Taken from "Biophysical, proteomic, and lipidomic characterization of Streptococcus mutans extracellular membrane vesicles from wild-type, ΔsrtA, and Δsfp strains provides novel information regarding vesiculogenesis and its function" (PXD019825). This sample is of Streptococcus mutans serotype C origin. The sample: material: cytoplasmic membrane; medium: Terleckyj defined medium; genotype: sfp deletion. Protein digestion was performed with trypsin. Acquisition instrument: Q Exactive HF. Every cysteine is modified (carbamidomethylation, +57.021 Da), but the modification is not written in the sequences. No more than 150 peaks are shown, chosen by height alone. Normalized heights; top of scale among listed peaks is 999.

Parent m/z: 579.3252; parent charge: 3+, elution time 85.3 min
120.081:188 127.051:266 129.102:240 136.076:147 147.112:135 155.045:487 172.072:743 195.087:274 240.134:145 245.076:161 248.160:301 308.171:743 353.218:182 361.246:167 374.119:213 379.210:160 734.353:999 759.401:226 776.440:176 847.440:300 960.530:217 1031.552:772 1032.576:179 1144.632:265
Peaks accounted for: 129.102 = y1-H2O, 147.112 = y1, 155.045 = b2-NH3, 172.072 = b2, 195.087 = int. GH, 245.076 = int. DE, 248.160 = y2, 308.171 = int. IGH, 361.246 = y3, 374.119 = int. DEE, 379.210 = int. GHIA, 734.353 = y6, 759.401 = b8-NH3, 776.440 = b8, 847.440 = y7, 960.530 = y8, 1031.552 = y9, 1144.632 = y10
Interpretation: GNLIGHIALIDEEITK, very strong, 99%
Mods: none
Elemental formula: C77H130N20O25
Monoisotopic mass: 1734.9516 Da
Taxon: Streptococcus mutans
Observed mass: 1734.954 Da